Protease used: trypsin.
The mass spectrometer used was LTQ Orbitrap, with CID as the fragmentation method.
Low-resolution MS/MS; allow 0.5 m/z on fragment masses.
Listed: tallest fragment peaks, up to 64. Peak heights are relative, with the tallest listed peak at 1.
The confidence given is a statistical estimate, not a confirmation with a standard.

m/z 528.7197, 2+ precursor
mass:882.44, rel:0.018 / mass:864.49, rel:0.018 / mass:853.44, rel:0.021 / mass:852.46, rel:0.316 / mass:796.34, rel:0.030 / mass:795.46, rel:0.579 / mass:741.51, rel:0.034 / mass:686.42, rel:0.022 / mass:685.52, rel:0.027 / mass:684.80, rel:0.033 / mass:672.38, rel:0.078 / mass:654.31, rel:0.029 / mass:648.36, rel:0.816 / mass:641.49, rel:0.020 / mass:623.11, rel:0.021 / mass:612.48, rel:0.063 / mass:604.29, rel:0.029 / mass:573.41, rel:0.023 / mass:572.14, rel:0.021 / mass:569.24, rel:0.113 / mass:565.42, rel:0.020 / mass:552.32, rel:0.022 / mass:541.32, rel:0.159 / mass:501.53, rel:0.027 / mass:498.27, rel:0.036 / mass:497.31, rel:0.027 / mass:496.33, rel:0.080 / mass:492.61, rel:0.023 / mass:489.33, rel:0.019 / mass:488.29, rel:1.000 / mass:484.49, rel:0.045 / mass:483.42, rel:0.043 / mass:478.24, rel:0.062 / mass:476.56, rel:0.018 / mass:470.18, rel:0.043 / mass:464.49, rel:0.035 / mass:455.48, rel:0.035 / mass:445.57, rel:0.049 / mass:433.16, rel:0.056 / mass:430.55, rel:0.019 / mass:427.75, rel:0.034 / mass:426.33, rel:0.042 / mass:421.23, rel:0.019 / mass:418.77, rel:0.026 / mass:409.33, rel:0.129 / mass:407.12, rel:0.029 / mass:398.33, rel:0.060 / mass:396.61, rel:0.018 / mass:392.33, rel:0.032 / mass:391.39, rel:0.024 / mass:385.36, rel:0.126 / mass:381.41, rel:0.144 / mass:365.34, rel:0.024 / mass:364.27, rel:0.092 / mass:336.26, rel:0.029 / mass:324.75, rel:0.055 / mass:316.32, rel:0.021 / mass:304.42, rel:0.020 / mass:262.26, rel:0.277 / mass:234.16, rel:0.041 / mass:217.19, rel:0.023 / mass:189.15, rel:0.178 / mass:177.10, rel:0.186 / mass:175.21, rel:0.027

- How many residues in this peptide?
  8 residues in total.

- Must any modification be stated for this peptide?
  Yes, list carbamidomethylation on the N-terminus and carbamidomethylation on C4.

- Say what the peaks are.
  175.21 [y1+ +R]; 488.29 [y4+ +PSE]; 648.36 [y5+ +C(+57.02)]; 795.46 [y6+ +F]; 852.46 [y7+ +G]; 262.26 [b2+ +(+57.02)-FG]; 409.33 [b3+ +F]; 569.24 [b4+ +C(+57.02)]; 882.44 [b7+ +PSE]; 864.49 [b7-H2O+]; 177.10 [a1+]; 234.16 [a2+]; 381.41 [a3+]; 541.32 [a4+]; 489.33 [y4+ isotope]; 796.34 [y6+ isotope]; 853.44 [y7+ isotope]

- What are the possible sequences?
  (+57.02)-FGFC(+57.02)PSER
ID confidence: fairly high
Other contenders: nothing close

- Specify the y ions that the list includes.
  y1, y4, y5, y6 and y7.

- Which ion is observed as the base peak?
  At m/z 488.29: y4+, corresponding to the last 4 residues (PSER), charge 1+.